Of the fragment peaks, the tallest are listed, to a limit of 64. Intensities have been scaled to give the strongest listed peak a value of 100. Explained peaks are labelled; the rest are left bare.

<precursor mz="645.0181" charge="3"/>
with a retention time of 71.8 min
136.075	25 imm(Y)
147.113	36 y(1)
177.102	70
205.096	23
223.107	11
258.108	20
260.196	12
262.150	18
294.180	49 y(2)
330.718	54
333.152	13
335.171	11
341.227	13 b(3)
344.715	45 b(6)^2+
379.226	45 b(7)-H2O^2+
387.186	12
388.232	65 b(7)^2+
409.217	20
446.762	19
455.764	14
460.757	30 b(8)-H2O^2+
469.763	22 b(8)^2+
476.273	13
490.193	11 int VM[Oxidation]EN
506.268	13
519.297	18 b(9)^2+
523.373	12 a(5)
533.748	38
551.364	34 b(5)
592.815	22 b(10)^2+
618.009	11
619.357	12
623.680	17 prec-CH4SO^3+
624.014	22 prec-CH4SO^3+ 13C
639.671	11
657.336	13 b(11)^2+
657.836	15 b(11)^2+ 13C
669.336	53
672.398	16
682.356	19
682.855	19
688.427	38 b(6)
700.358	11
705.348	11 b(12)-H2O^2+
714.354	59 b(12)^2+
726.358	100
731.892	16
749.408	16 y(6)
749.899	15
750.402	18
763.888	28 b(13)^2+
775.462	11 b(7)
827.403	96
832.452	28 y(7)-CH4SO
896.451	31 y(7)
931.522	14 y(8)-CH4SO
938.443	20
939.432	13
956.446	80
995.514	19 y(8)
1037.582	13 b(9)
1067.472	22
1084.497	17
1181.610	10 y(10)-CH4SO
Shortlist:
1. LARPLHSYVM[Oxidation]ENVLFK - 0.99
Molecular formula: C89H141N23O23S
Mass error: +1.7 ppm
Intensity explained: 46%
Cleavages seen: 12 of 15
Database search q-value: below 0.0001
Source protein: 2-methylcitrate dehydratase (prpD, A0ABM5LYS3)
Protein positions: 267-282
Species: Bacillus atrophaeus
Likely interfering peptide: GFQETGPYFSR/2 at m/z 644.80, with b(2) 205.096, y(2) 262.150, b(3) 333.152, y(3) 409.217, y(5) 669.336, y(6) 726.358, y(7) 827.403, y(8) 956.446, y(9) 1084.497

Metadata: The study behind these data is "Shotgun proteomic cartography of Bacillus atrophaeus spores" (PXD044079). This sample is of Bacillus atrophaeus ATCC 9372 origin. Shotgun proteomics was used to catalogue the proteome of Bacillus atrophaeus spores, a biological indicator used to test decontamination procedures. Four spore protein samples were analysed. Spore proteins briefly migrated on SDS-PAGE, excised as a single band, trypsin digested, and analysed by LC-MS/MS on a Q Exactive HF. Sample details: strain: ATCC 9372; material: spores; extract: SDS-PAGE single band, trypsin digest. Proteins were cut into peptides with trypsin. The instrument used was Q Exactive HF.